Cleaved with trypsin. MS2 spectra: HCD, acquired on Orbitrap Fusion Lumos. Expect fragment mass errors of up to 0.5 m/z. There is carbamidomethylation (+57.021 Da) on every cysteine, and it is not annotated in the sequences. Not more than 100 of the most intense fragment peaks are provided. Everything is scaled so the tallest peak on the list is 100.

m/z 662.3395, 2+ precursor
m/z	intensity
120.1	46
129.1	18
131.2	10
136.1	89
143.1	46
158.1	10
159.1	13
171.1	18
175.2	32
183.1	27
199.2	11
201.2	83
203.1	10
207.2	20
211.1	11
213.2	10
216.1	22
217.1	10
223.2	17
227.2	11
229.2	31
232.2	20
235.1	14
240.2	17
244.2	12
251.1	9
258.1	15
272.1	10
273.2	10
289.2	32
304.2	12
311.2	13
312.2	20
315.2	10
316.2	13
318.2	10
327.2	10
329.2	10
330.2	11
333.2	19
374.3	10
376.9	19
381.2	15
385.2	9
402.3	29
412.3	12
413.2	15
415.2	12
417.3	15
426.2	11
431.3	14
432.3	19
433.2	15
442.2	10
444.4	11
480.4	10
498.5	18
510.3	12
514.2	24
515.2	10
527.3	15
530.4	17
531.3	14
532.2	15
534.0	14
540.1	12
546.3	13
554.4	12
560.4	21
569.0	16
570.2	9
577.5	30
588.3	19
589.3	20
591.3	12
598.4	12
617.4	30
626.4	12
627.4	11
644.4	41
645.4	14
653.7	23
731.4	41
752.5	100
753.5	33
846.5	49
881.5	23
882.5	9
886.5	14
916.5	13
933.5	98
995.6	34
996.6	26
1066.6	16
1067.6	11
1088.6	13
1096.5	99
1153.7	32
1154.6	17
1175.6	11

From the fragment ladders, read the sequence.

The precursor is at m/z 662.3395, its charge is 2+, and its neutral mass is 1322.664 Da.

The y-ion series, read from the C-terminus, with a start of 19.018 (water plus a proton):
y1 175.2: +156.2 = R
y2 304.2: +129.0 = E
y3 417.3: +113.1 = L/I
y4 554.4: +137.1 = H
y6 752.5: +198.1 = possibly P + T, or V + V (order not shown)
y7 881.5: +129.0 = E
y8 995.6: +114.1 = N
y9 1066.6: +71.0 = A
y10 1153.7: +87.1 = S
Last y ion to whole peptide (MH+): 170.0 = possibly A + V, or G + L/I (order not shown)

b ladder (N-terminus first), start = proton (1.007):
b2 171.1: +170.1 = possibly A + V, or G + L/I (order not shown)
b3 258.1: +87.0 = S
b4 329.2: +71.1 = A

Together the steps give {170.1}SANE{198.1}HLER, with each open stretch written as its mass. L is written for L/I.

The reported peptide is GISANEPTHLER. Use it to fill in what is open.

170.1: GI, 170.106 by calculation
198.1: PT, 198.100 by calculation
Its calculated mass is 1322.658 Da, and the precursor gives 1322.664.

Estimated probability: 0.99
Assignments:
mz,ion
175.2,y1
304.2,y2
417.3,y3
554.4,y4
752.5,y6
376.9,y6++
881.5,y7
995.6,y8
498.5,y8++
1066.6,y9
534.0,y9++
1153.7,y10
577.5,y10++
171.1,b2
258.1,b3
329.2,b4
240.2,b3-H2O
311.2,b4-H2O
426.2,b5-NH3
143.1,a2
653.7,prec-H2O++
753.5,y6 isotope
882.5,y7 isotope
996.6,y8 isotope
1067.6,y9 isotope
1154.6,y10 isotope